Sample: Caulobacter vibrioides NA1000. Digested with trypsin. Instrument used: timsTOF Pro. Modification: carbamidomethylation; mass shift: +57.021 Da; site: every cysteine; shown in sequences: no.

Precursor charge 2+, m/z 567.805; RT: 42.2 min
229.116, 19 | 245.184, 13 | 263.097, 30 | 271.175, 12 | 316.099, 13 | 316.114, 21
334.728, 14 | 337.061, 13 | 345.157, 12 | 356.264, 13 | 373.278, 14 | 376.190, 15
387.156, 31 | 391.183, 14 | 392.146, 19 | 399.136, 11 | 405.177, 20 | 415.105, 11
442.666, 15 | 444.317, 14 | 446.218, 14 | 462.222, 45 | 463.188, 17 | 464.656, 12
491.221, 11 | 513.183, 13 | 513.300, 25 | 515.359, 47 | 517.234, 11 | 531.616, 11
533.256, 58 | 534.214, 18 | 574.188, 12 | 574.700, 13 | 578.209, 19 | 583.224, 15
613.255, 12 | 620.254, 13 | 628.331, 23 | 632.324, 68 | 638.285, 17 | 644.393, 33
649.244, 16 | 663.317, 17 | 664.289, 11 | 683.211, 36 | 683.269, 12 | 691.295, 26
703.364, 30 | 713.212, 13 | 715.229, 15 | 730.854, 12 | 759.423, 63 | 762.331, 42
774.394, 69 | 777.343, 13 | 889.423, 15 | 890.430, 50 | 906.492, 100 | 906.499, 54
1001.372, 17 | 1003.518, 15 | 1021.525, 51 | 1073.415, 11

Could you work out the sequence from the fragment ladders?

Precursor m/z 567.805 at 2+ works out to 1133.595 Da neutral mass.

The y ladder begins at 19.018 (water plus a proton) and is read from the C-terminus:
y2 245.184: +226.166 = a mass that would fit L/I + L/I
y3 373.278: +128.094 = K
y4 444.317: +71.039 = A
y5 515.359: +71.042 = A
y6 644.393: +129.034 = E
y7 759.423: +115.030 = D
y8 906.492: +147.069 = F
y9 1021.525: +115.033 = D
Subtracting the last y ion from MH+: 113.08 = L/I

b series, read from the N-terminus, beginning at a proton (1.007):
b2 229.116: +228.109 = possibly D + L/I, or E + V, or M + P (order not shown)
b3 376.190: +147.074 = F
b4 491.221: +115.031 = D
b5 620.254: +129.033 = E
b6 691.295: +71.041 = A
b7 762.331: +71.036 = A
b8 890.430: +128.099 = K
b9 1003.518: +113.088 = L/I
Remainder from the last b ion to MH+ minus water: 113.07 = L/I

Result: LDFDEAAKIL, 1133.597 Da (calculated). The mass differences alone cannot distinguish L from I.

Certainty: 99%
What each peak is: 245.184 = y2, 373.278 = y3, 444.317 = y4, 515.359 = y5, 644.393 = y6, 759.423 = y7, 906.492 = y8, 1021.525 = y9, 229.116 = b2, 376.190 = b3, 491.221 = b4, 620.254 = b5, 691.295 = b6, 762.331 = b7, 890.430 = b8, 1003.518 = b9, 271.175 = internal AAK, 316.114 = internal DEA, 392.146 = internal FDE